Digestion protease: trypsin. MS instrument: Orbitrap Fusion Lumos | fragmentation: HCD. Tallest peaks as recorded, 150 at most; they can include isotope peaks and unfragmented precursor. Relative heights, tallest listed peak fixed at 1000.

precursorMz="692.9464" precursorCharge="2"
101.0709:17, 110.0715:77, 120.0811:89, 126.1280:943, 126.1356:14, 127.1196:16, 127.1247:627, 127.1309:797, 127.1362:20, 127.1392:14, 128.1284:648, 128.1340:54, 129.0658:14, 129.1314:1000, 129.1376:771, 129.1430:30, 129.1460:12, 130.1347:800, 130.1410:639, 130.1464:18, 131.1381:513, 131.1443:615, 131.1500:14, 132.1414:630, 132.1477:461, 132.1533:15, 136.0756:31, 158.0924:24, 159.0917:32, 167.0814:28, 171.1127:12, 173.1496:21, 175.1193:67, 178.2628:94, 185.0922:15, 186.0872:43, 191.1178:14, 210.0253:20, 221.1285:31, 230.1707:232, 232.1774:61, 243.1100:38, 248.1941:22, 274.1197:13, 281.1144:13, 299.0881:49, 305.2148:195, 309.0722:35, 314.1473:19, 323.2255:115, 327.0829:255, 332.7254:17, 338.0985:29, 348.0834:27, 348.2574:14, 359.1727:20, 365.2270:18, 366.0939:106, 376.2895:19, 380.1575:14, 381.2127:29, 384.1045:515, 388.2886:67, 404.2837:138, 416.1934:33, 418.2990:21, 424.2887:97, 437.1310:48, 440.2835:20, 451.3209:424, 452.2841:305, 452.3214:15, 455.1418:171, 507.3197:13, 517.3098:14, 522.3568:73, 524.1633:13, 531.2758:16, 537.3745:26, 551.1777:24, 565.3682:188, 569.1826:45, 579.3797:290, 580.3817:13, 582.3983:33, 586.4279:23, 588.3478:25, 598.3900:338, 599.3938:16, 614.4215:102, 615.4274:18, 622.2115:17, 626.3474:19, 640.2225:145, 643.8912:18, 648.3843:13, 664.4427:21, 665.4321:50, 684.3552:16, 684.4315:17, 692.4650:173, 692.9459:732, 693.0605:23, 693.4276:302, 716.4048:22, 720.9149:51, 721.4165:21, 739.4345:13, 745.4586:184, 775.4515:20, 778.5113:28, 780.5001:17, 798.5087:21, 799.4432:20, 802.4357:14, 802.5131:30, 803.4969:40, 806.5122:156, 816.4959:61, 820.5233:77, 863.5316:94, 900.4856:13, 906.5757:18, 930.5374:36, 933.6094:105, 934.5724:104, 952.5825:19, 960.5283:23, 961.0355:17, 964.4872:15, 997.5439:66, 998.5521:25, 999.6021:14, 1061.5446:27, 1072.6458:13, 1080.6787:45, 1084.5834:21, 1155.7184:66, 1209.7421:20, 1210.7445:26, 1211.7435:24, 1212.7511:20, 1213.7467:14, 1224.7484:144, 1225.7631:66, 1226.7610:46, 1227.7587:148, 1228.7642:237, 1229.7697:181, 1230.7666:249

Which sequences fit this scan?
[TMTpro]-FLQLGAK[TMTpro] (prob. 90%)

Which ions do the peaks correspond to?
imm. Q (101.0709), imm. F (120.0811), reporter (126.1280), reporter (126.1356), reporter (127.1196), reporter (127.1247), reporter (127.1309), reporter (127.1362), reporter (127.1392), reporter (128.1284), reporter (128.1340), reporter (129.1314), reporter (129.1376), reporter (129.1430), reporter (130.1347), reporter (130.1410), reporter (130.1464), reporter (131.1381), reporter (131.1443), reporter (131.1500), reporter (132.1414), reporter (132.1477), reporter (132.1533), whole tag (305.2148), a1+ (424.2887), y1+ (451.3209), b1+ (452.2841), y1+ isotope (452.3214), y2+ (522.3568), a2+ (537.3745), b2+ (565.3682), y3+ (579.3797), y3+ isotope (580.3817), a3+ (665.4321), precursor-NH3++ (684.4315), precursor++ (692.9459), a4+ (778.5113), y5-NH3+ (803.4969), b4+ (806.5122), y5+ (820.5233), b5+ (863.5316), a6+ (906.5757), y6+ (933.6094), b6+ (934.5724)

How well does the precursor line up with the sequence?
By calculation the m/z is 692.9440, which means an error of +3.4 ppm.

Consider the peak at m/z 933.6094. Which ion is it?
For m/z 933.6094, the assignment is y6+: the last 6 residues (LQLGAK), charge 1+.

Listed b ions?
b1, b2, b4, b5 and b6.

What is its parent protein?
Mitochondrial inner membrane m-AAA protease component paraplegin (Spg7, Q3ULF4), residues 334 to 340.